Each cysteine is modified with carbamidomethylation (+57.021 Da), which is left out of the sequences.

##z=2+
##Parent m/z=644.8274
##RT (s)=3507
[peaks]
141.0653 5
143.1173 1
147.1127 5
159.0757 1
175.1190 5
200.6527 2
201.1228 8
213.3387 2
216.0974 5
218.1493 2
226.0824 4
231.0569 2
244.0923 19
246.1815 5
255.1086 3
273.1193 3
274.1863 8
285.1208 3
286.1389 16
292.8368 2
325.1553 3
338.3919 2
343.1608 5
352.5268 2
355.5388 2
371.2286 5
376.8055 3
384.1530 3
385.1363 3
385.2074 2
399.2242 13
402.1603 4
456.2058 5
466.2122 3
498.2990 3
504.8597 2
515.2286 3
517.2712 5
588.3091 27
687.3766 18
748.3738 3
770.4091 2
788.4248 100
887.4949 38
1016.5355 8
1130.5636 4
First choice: GTNEVTVANEVR
Conf.: 0.99
Modifications: none
Explained intensity: 77%
Bonds covered: 9 of 11
From protein: Acriflavin resistance protein (B9G79_12980, A0A1Z3NAF2)
Protein's organism: Bdellovibrio bacteriovorus
Precursor neutral mass: 1287.640 Da
Order not shown by the fragments: G1-T2, N9-E10
What each peak is:
- b2-H2O, 141.07
- b2, 159.08
- y1, 175.12
- int VT, 201.12
- int TN, 216.10
- int NE-H2O, 226.08
- int NE, 244.09
- b3-H2O, 255.11
- b3, 273.12
- y2, 274.19
- int NEV, 343.16
- int VTVA, 371.23
- b4-H2O, 384.15
- b4-NH3, 385.14
- b4, 402.16
- y4, 517.27
- y5, 588.31
- y6, 687.38
- y7-H2O, 770.41
- y7, 788.42
- y8, 887.49
- y9, 1016.54
- y10, 1130.56

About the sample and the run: Recorded for this sample: organism: Bdellovibrio bacteriovorus; material: cells; extract: whole cell extract; method: Q Exactive, HCD, 120 min gradient. Enzymatic digestion was performed using trypsin. Fragmentation technique: HCD.